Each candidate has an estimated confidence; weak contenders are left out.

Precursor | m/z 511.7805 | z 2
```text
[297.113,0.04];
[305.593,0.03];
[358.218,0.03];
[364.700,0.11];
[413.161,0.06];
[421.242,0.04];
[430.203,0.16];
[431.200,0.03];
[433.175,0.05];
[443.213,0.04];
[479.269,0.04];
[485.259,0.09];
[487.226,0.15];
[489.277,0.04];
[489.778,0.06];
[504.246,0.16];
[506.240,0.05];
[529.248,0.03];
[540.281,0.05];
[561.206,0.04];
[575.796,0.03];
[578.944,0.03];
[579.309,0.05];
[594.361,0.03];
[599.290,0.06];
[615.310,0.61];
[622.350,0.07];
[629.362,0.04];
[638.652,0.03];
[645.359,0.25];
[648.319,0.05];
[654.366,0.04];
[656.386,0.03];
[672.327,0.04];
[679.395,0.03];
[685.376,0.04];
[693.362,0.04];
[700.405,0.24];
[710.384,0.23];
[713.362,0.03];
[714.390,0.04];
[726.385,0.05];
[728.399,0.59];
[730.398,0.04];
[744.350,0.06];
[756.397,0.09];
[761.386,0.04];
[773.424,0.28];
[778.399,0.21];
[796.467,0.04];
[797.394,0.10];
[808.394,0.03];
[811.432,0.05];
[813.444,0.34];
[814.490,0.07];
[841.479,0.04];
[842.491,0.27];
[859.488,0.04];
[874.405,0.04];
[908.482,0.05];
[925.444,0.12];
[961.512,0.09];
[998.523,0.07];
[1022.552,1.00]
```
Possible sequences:
1. RTGDGKILY - 0.98
Backbone bonds with an ion: 5 of 8
Order taken from the database: R1-D4
Ions assigned: 364.700 b7(2+), 413.161 b4-17, 421.242 b8(2+), 430.203 b4, 431.200 b4+i, 487.226 b5, 615.310 b6, 700.405 a7, 710.384 b7-18, 728.399 b7, 841.479 b8, 1022.552 parent

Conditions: Sample origin: Homo sapiens. Recorded for this sample: material: pleural effusion cells; clinical group: epithelioid malignant pleural mesothelioma; extract: HLA class I peptides (W6/32 immunoprecipitation). Was there a digestion step? No, the peptides were measured without protease treatment. Instrument | Bruker Daltonics timsTOF series.